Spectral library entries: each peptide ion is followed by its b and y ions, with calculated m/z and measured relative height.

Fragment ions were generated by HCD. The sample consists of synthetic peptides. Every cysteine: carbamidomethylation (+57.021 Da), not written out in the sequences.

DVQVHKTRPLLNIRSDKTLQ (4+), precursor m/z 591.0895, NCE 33
(147.076 100) = y1,(215.103 25) = b2,(260.160 11) = y2,(343.161 22) = b3,(442.230 2) = b4,(480.777 3) = y8^2+,(482.770 5) = b8^2+,(552.325 4) = y14^3+
(595.023 9) = y15^3+,(625.018 9) = b16^3+,(640.709 45) = y16^3+,(667.717 18) = b17^3+,(673.732 35) = y17^3+,(699.409 5) = y12^2+,(701.402 10) = b12^2+,(707.383 4) = b6
(716.418 33) = y18^3+,(739.094 16) = b19^3+,(892.031 4) = y15^2+,(960.560 3) = y16^2+

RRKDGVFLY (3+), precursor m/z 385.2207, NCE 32
(182.081 62) = y1,(221.156 5) = b3^2+,(278.669 21) = b4^2+,(295.165 3) = y2,(307.180 12) = b5^2+,(356.714 26) = b6^2+,(430.248 100) = b7^2+,(441.304 1) = b3
(486.791 29) = b8^2+,(556.331 2) = b4,(613.353 3) = b5,(712.421 6) = b6,(859.490 6) = b7

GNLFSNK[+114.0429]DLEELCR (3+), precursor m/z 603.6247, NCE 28
(172.072 70) = b2,(175.119 15) = y1,(224.620 3) = y3^2+,(285.156 37) = b3,(335.150 27) = y2,(410.205 5) = y6^2+,(432.224 3) = b4,(448.234 37) = y3
(495.736 2) = b8^2+,(577.276 69) = y4,(588.788 19) = y8^2+,(633.299 3) = b6,(645.809 22) = y9^2+,(681.320 7) = b11^2+,(689.325 68) = y10^2+,(706.319 100) = y5
(762.859 88) = y11^2+,(819.403 66) = y6,(875.437 3) = b7,(934.430 45) = y7,(990.464 8) = b8,(1176.568 6) = y8,(1290.611 3) = y9

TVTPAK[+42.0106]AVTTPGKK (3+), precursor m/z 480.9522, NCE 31
(147.113 6) = y1,(201.123 56) = b2,(215.145 3) = y4^2+,(275.208 3) = y2,(302.171 10) = b3,(320.687 5) = b6^2+,(332.229 4) = y3,(356.205 2) = b7^2+
(429.282 52) = y4,(470.261 2) = b5,(486.298 7) = y9^2+,(521.816 9) = y10^2+,(530.330 15) = y5,(570.343 86) = y11^2+,(620.867 100) = y12^2+,(631.377 41) = y6
(640.366 3) = b6,(711.404 7) = b7,(730.446 28) = y7,(801.483 45) = y8,(971.588 16) = y9,(1042.625 14) = y10,(1139.678 2) = y11